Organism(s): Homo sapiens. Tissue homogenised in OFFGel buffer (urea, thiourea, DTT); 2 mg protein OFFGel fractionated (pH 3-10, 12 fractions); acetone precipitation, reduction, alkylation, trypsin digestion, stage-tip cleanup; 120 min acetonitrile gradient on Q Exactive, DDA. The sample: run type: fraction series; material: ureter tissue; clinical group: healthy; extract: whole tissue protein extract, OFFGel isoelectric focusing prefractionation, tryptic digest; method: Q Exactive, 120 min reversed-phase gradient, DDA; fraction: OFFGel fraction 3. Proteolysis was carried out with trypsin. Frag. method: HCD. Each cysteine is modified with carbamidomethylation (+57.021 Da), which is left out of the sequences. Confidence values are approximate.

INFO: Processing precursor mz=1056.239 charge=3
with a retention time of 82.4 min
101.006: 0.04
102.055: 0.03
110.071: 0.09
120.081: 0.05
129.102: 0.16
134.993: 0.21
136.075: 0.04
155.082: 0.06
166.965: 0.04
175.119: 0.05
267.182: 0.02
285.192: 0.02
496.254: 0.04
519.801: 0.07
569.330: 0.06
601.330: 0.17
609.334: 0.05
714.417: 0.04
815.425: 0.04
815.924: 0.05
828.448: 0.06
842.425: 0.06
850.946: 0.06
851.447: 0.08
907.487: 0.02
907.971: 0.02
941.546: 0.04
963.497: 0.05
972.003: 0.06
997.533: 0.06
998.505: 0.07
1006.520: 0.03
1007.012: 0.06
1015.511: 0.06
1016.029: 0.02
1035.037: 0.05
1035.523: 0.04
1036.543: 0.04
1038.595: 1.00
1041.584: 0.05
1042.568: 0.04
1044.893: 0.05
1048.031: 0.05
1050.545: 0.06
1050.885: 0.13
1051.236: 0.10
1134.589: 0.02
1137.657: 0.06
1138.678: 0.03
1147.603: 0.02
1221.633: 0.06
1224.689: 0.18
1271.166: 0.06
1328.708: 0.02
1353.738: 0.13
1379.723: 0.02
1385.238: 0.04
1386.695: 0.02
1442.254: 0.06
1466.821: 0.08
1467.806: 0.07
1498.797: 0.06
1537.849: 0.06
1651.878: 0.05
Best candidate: [+43.0058]-KLNNLTFLYLDHNALESVPLNLPESLR 0.99
Monoisotopic mass: 3165.6822 Da | Intensity explained: 69% | Backbone bonds with an ion: 14 of 26 | Organism: Homo sapiens | Neutral mass: 3165.695 Da | Order not shown by the fragments: K1-L2, N3-L5, T6-H12, P23-L26
Ion assignments: 102.06: immonium E | 110.07: immonium H | 120.08: immonium F | 136.08: immonium Y | 175.12: y1+ | 267.18: b2-H2O+ | 285.19: b2+ | 496.25: b4-NH3+ | 519.80: y9++ | 569.33: y10++ | 601.33: y5+ | 609.33: b5-NH3+ | 714.42: y6+ | 815.43: b13++ | 815.92: b13++ isotope | 828.45: y7+ | 842.43: b14-NH3++ | 850.95: b14++ | 851.45: b14++ isotope | 907.49: b15++ | 941.55: y8+ | 963.50: b16-NH3++ | 972.00: b16++ | 1006.52: b17-H2O++ | 1007.01: b17-NH3++ | 1015.51: b17++ | 1038.60: y9+ | 1050.55: prec-NH3+++ | 1050.89: prec-NH3+++ isotope | 1137.66: y10+ | 1224.69: y11+ | 1271.17: y22++ | 1353.74: y12+ | 1466.82: y13+ | 1498.80: b12-NH3+ | 1537.85: y14+ | 1651.88: y15+